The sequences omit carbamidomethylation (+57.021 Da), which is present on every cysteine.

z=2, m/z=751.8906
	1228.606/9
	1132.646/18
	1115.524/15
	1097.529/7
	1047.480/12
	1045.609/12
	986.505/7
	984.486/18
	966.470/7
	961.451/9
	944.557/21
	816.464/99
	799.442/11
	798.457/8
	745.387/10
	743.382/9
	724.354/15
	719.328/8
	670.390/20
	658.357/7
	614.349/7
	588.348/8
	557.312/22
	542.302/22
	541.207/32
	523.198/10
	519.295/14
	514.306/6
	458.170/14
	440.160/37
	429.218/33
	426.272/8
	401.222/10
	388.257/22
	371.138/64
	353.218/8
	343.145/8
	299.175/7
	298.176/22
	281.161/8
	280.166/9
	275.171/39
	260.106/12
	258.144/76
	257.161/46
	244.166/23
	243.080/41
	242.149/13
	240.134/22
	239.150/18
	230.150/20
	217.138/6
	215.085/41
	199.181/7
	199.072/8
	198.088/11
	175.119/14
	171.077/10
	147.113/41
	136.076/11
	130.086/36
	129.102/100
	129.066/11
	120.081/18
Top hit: CVQ(-17.03)STKPSLMIQK
Reliability: likely, 75%
Not ruled out: n/a
Matched peaks:
129.102	y1-H2O+
130.086	y1-NH3+
147.113	y1+
171.077	internal Q(-17.03)S-CO
199.072	internal Q(-17.03)S
230.150	internal TK
242.149	internal IQ
257.161	y2-H2O+
258.144	y2-NH3+
260.106	b2+
275.171	y2+
280.166	internal PSL-H2O
298.176	internal PSL
343.145	a3+
371.138	b3+
388.257	y3+
426.272	internal KPSL
429.218	internal PSLM
440.160	b4-H2O+
458.170	b4+
514.306	y9-H2O++
519.295	y4+
541.207	b5-H2O+
542.302	internal PSLMI
743.382	parent-NH3++
798.457	y7-H2O+
799.442	y7-NH3+
816.464	y7+
944.557	y8+
966.470	b9-H2O+
984.486	b9+
1045.609	y9+
1115.524	b10+
1132.646	y10+
1228.606	b11+

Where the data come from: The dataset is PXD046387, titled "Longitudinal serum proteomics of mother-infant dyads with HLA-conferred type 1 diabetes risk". The sample was obtained from Homo sapiens. Sample conditions: material: cord blood serum; clinical group: HLA-conferred type 1 diabetes risk; time: birth. Cleaved with trypsin. The instrument was Q Exactive HF, and the fragmentation method was HCD.